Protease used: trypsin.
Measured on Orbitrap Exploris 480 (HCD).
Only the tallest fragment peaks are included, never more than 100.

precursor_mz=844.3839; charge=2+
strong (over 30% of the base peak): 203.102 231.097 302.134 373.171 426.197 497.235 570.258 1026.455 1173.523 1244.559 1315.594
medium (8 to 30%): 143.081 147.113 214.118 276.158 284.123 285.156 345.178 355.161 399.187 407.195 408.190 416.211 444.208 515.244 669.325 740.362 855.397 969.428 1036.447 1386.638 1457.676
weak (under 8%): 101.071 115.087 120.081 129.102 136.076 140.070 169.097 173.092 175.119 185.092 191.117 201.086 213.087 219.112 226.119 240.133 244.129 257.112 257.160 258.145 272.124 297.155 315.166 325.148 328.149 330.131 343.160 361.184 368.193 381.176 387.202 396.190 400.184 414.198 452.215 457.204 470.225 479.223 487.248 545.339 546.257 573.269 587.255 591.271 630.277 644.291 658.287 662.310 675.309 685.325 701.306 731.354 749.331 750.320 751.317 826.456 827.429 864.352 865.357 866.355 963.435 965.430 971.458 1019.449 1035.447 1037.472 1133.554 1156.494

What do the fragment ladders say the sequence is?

Charge 2+ and m/z 844.3839 put the neutral mass of the precursor at 1686.753 Da.

y series from the C-terminal end, starting value H2O + H+ (19.018):
y1 147.113: +128.095 = K
y2 276.158: +129.045 = E
y3 407.195: +131.037 = M
y4 570.258: +163.063 = Y
y5 669.325: +99.067 = V
y6 740.362: +71.037 = A
y7 855.397: +115.035 = D
y8 969.428: +114.031 = N
y9 1026.455: +57.027 = G
y10 1173.523: +147.068 = F
y11 1244.559: +71.036 = A
y12 1315.594: +71.035 = A
y13 1386.638: +71.044 = A
y14 1457.676: +71.038 = A
From: last y ion; to: whole peptide (MH+); difference: 230.08 = perhaps E + T (order unknown)

Reading from the N-terminal end, the b series starts at a proton (1.007):
b2 231.097: +230.090 = perhaps E + T, or M + V (order unknown)
b3 302.134: +71.037 = A
b4 373.171: +71.037 = A
b5 444.208: +71.037 = A
b6 515.244: +71.036 = A
b7 662.310: +147.066 = F
b 1019.449: +357.139 = unidentified residues

Result: {230.090}AAAAFGNDAVYMEK, incomplete where a mass is shown.

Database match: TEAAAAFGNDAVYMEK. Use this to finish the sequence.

TE accounts for the 230.090 gap (calc. 230.090).
Peptide mass: 1686.756 Da (calculated).

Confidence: confident, 99%
Peak assignments:
147.113 → y(1)
276.158 → y(2)
407.195 → y(3)
570.258 → y(4)
669.325 → y(5)
740.362 → y(6)
855.397 → y(7)
969.428 → y(8)
1026.455 → y(9)
1173.523 → y(10)
1244.559 → y(11)
1315.594 → y(12)
1386.638 → y(13)
1457.676 → y(14)
231.097 → b(2)
302.134 → b(3)
373.171 → b(4)
444.208 → b(5)
515.244 → b(6)
662.310 → b(7)
1019.449 → b(11)
129.102 → y(1)-H2O
258.145 → y(2)-H2O
1156.494 → y(10)-NH3
213.087 → b(2)-H2O
284.123 → b(3)-H2O
355.161 → b(4)-H2O
426.197 → b(5)-H2O
497.235 → b(6)-H2O
203.102 → a(2)
345.178 → a(4)
416.211 → a(5)
487.248 → a(6)
115.087 → int. AA-CO
143.081 → int. AA
173.092 → int. EA-CO
191.117 → int. AF-CO
201.086 → int. EA
214.118 → int. AAA
219.112 → int. AF
272.124 → int. EAA
285.156 → int. AAAA
343.160 → int. EAAA
361.184 → int. AAAF
400.184 → int. NDAV
120.081 → imm F
136.076 → imm Y